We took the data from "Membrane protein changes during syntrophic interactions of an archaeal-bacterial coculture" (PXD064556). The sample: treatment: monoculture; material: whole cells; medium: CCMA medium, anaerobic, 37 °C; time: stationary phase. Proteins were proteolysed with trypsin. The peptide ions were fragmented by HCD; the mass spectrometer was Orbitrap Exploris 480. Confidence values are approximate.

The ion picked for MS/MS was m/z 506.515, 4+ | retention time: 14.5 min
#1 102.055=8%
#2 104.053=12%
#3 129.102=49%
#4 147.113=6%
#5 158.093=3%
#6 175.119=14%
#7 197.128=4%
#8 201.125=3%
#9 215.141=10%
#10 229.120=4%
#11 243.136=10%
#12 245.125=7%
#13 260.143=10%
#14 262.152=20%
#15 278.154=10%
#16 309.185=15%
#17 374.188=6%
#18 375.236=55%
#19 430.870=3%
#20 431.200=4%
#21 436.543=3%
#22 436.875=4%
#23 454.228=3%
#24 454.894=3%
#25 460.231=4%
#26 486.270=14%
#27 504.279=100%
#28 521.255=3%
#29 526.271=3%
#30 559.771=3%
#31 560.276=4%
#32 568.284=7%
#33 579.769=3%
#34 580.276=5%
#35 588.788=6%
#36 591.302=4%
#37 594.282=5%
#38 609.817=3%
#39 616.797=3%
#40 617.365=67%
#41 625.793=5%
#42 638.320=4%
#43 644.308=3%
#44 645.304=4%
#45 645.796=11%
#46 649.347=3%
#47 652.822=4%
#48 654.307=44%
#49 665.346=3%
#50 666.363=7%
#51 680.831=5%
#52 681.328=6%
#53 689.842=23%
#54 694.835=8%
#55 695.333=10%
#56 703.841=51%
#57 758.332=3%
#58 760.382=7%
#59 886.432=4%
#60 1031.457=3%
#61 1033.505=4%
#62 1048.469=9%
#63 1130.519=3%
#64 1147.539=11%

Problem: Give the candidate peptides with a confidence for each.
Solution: {"MKNFKKDENDGVIEISR": "98%"}

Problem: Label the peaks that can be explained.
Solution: 504.279 = y4+, 617.365 = y5+, 375.236 = y3+, 703.841 = b12++, 654.307 = b11++, 262.152 = y2+, 309.185 = y5++, 175.119 = y1+, 486.270 = y4-H2O+, 104.053 = immonium M, 645.796 = b11-NH3++, 243.136 = int. IE, 695.333 = b12-NH3++, 260.143 = b2+, 215.141 = int. IE-CO, 694.835 = b12-H2O++, 102.055 = immonium E, 568.284 = b9++, 760.382 = b13++, 245.125 = y2-NH3+, 374.188 = b3+, 625.793 = b10++, 645.304 = b11-H2O++, 436.875 = b11+++ iso1, 560.276 = b9-NH3++ iso1, 559.771 = b9-NH3++, 649.347 = b5+, 201.125 = int. IS, 436.543 = b11+++, 616.797 = b10-H2O++, 521.255 = b4+, 158.093 = y1-NH3+

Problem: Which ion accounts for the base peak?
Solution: m/z: 504.279 | Ion: y4+ | Description: the last 4 residues (EISR), charge 1+

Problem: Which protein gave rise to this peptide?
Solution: Tungsten containing formylmethanofuran dehydrogenase, subunit F (fwdF, Q6LXV1, Methanococcus maripaludis), residues 1 to 17.